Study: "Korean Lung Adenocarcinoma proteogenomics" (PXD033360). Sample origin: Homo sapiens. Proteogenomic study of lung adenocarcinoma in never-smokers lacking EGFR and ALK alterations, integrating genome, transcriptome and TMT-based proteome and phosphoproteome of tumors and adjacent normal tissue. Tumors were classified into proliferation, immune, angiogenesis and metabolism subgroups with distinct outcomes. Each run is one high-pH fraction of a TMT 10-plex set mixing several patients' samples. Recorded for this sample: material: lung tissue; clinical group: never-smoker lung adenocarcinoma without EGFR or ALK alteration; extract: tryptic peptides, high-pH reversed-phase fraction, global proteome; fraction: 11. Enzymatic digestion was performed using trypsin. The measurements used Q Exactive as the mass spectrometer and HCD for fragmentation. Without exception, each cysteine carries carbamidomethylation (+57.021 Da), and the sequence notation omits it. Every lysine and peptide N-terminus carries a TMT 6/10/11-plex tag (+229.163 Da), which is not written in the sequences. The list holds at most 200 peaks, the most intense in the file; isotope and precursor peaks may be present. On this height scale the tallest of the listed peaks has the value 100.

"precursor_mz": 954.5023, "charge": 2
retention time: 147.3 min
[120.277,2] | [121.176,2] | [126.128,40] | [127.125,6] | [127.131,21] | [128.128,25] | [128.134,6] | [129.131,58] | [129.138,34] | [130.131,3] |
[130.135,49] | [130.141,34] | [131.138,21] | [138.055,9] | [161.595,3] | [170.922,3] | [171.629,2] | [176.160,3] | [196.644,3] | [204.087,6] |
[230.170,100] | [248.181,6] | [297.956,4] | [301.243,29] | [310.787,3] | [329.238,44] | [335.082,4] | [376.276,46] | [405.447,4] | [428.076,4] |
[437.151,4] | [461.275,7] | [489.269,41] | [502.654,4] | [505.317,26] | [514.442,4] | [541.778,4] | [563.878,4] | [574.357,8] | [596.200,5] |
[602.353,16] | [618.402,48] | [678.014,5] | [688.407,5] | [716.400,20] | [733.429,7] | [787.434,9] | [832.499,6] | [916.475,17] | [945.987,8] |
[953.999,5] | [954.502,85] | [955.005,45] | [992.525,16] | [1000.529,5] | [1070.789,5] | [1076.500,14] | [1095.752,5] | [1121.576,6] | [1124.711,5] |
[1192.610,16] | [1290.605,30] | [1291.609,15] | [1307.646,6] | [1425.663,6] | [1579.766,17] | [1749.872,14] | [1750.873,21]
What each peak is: y1+ at 376.276 | y2+ at 505.317 | y3+ at 618.402 | y4+ at 733.429 | y5+ at 832.499 | y6+ at 992.525 | y7+ at 1121.576 | y8+ at 1192.610 | y11+ at 1579.766 | b1+ at 329.238 | b2+ at 489.269 | b3+ at 602.353 | b4+ at 716.400 | b5+ at 787.434 | b6+ at 916.475 | b7+ at 1076.500 | b9+ at 1290.605 | a1+ at 301.243 | a2+ at 461.275 | a3+ at 574.357 | p-NH3++ at 945.987 | p++ at 954.502 | whole tag at 230.170 | tag reporter at 126.128 | tag reporter at 127.125 | tag reporter at 127.131 | tag reporter at 128.128 | tag reporter at 128.134 | tag reporter at 129.131 | tag reporter at 129.138 | tag reporter at 130.131 | tag reporter at 130.135 | tag reporter at 130.141 | tag reporter at 131.138 | p++ isotope at 955.005 | b9+ isotope at 1291.609
Hits:
  VCINAECVDIEK, probability 99%
Molecular formula: C75[13C]8H140N18[15N]2O26S2
Calculated monoisotopic mass: 1906.9898 Da
Matched intensity: 86%
Bond coverage: 11 of 11
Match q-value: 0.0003
From protein: Disintegrin and metalloproteinase domain-containing protein 28 (ADAM28, Q9UKQ2)